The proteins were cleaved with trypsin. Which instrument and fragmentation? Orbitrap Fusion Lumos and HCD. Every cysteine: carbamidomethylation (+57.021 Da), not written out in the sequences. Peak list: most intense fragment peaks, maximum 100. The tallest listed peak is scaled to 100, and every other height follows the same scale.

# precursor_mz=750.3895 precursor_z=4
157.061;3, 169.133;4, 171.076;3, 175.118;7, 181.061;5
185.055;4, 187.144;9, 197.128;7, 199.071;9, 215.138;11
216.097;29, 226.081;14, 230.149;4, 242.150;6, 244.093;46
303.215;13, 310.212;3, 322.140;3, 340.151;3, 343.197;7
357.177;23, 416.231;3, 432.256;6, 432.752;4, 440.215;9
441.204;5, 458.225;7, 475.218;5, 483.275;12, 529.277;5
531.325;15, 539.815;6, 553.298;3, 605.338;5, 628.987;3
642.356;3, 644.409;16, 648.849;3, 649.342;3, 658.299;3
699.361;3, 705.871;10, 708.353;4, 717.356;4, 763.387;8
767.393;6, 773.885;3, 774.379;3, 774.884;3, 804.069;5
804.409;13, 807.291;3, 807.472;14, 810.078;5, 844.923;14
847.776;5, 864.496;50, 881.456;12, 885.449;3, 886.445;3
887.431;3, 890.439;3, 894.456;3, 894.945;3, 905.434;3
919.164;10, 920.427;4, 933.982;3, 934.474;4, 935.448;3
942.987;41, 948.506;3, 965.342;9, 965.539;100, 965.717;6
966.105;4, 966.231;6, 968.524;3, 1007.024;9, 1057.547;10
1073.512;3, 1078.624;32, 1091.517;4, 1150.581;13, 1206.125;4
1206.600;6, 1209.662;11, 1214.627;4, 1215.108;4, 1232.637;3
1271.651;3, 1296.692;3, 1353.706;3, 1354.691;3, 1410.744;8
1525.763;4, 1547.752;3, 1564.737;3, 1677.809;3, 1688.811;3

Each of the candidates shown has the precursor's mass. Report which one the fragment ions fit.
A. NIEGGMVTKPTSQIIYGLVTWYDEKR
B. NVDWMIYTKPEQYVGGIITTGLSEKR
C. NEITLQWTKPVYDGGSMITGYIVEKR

Choose C, NEITLQWTKPVYDGGSMITGYIVEKR. Compare the matched b and y ions: 5 for A, 3 for B and 40 for C.

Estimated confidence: secure
Peaks accounted for: 169.13 PV-CO internal | 175.12 y(1) | 187.14 IT-CO internal | 197.13 PV internal | 215.14 IT internal | 216.10 a(2) | 226.08 b(2)-H2O | 230.15 TK internal | 242.15 LQ internal | 244.09 b(2) | 303.22 y(2) | 322.14 TGY internal | 340.15 b(3)-NH3 | 343.20 TLQ internal | 357.18 b(3) | 416.23 WTK internal | 432.26 y(3) | 432.75 y(7)++ | 440.22 b(4)-H2O | 441.20 b(4)-NH3 | 458.23 b(4) | 475.22 PVYD internal | 483.28 y(8)++ | 529.28 TLQW internal | 531.33 y(4) | 539.82 y(9)++ | 553.30 b(5)-H2O | 605.34 y(10)++ | 628.99 y(17)+++ | 644.41 y(5) | 648.85 y(11)++ | 699.36 b(6) | 705.87 y(13)++ | 763.39 y(14)++ | 767.39 y(20)+++ | 807.47 y(6) | 810.08 y(21)+++ | 844.92 y(15)++ | 847.78 y(22)+++ | 864.50 y(7) | 881.46 y(23)+++ | 885.45 b(7) | 886.45 b(16)-H2O++ | 894.46 y(16)++ | 919.16 y(24)+++ | 933.98 y(17)-H2O++ | 934.47 y(17)-NH3++ | 942.99 y(17)++ | 948.51 y(8)-NH3 | 965.54 y(8) | 1007.02 y(18)++ | 1057.55 y(19)++ | 1078.62 y(9) | 1150.58 y(20)++ | 1206.13 y(21)-NH3++ | 1209.66 y(10) | 1214.63 y(21)++ | 1296.69 y(11) | 1353.71 y(12) | 1410.74 y(13) | 1525.76 y(14) | 1688.81 y(15)